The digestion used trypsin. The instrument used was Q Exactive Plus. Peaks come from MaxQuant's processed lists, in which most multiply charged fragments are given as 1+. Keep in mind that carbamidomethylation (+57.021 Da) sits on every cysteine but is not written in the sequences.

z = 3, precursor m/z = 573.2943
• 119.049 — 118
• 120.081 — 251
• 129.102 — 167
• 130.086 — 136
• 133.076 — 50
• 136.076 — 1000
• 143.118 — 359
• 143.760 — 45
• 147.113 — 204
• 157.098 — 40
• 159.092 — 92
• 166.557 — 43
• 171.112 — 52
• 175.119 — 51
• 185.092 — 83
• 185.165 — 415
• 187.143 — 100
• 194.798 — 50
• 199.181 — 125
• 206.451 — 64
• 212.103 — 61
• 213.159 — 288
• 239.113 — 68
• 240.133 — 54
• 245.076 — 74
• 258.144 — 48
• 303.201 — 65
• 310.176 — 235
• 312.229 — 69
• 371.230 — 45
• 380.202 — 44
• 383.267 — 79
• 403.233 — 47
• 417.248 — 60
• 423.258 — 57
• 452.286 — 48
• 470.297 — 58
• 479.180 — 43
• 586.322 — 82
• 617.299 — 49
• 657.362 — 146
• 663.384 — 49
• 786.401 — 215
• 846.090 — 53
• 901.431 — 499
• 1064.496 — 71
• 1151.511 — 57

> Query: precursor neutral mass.
1716.861 Da = 3 × (m/z − 1.00728).

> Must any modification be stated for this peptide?
None.

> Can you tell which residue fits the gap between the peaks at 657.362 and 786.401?
Measured gap 129.039 versus residue mass 129.043: a match to glutamate (E).

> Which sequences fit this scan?
VLVASPSYDEAYLYK, probability 99%

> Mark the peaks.
136.076	Y immonium
901.431	y7
185.165	a2
143.118	internal-VA-CO
213.159	b2
310.176	y2
786.401	y6
147.113	y1
129.102	y1-H2O
657.362	y5
130.086	y1-NH3
185.092	internal-SP
586.322	y4
383.267	b4
245.076	internal-DE
1064.496	y8
312.229	b3
470.297	b5
1151.511	y9
423.258	y3
240.133	internal-VAS-H2O
171.112	internal-VA
258.144	internal-VAS
452.286	b5-H2O
371.230	internal-LVAS
479.180	internal-YDEA
157.098	internal-SP-CO

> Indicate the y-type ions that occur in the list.
y1, y2, y3, y4, y5, y6, y7, y8 and y9.

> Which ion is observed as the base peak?
m/z 136.076 corresponds to Y immonium, i.e. the immonium ion of tyrosine.

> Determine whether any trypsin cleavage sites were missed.
Missed cleavages: none.

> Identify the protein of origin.
Tetratricopeptide repeat-containing protein (SAMN05444388_1117, A0A1M5T6F1), residues 457 to 471.